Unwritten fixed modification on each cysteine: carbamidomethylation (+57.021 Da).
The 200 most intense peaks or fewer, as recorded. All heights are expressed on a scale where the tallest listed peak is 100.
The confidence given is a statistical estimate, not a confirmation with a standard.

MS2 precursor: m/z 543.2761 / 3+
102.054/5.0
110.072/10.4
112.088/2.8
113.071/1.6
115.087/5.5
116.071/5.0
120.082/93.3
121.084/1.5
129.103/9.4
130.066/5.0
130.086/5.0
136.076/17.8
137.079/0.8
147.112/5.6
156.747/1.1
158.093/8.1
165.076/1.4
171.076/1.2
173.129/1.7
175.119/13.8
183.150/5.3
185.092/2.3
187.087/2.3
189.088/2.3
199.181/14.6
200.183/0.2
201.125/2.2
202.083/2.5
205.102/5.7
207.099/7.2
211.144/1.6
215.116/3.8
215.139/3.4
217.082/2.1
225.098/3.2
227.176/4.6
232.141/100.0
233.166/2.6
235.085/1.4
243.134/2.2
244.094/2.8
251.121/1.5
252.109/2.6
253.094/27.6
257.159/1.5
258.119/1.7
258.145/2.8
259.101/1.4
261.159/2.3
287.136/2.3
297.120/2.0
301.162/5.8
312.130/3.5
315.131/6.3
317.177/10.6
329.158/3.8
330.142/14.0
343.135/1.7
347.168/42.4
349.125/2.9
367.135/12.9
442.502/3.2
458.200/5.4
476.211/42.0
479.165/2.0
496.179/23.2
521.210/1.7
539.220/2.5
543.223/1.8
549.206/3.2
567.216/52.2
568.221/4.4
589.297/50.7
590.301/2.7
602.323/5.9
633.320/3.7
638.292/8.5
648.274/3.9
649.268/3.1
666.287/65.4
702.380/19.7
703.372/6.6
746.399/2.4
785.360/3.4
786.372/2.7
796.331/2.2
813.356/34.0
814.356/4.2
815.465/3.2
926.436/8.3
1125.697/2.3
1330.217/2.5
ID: DHNEAVFLILEN(deam)GR
Posterior probability: 99%
Calculated monoisotopic mass: 1626.8002 Da
Mass error: +3.9 ppm
Explained intensity: 82%
Cleavages seen: 12 of 13
Order not fixed by the main ion series: D1-H2
Assigned peaks: y2 at 232.141, Imm-F at 120.082, b6 at 666.287, b5 at 567.216, y5 at 589.297, y3 at 347.168, y4 at 476.211, b7 at 813.356, b2 at 253.094, b4 at 496.179, y6 at 702.380, int(LI-CO) at 199.181, y3-NH3 at 330.142, y1 at 175.119, b3 at 367.135, Imm-H at 110.072, a6 at 638.292, b8 at 926.436, y1-NH3 at 158.093, int(NEA) at 315.131, y4-H2O at 458.200, Imm-E at 102.054, int(LI) at 227.176, b5 13C at 568.221, b7 13C at 814.356, b6-H2O at 648.274, y2-NH3 at 215.116, y3-H2O at 329.158, a7 at 785.360, int(LE-CO) at 215.139, a2 at 225.098, y7 at 815.465, b5-H2O at 549.206, b3-H2O at 349.125, int(NE) at 244.094, Imm-R-NH3 at 112.088, y5 13C at 590.301, int(FL-CO) at 233.166, int(HN) at 252.109, a5 at 539.220, int(FL) at 261.159, int(LE) at 243.134, b7-NH3 at 796.331, int(NEA-H2O) at 297.120, Imm-F 13C at 121.084, b2-H2O at 235.085, int(LI-CO) 13C at 200.183

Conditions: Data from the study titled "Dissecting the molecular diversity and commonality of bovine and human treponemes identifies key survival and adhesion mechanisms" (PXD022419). Sample conditions: material: cell pellet. Digestion: trypsin. The mass spectrometer used for acquisition was Q Exactive.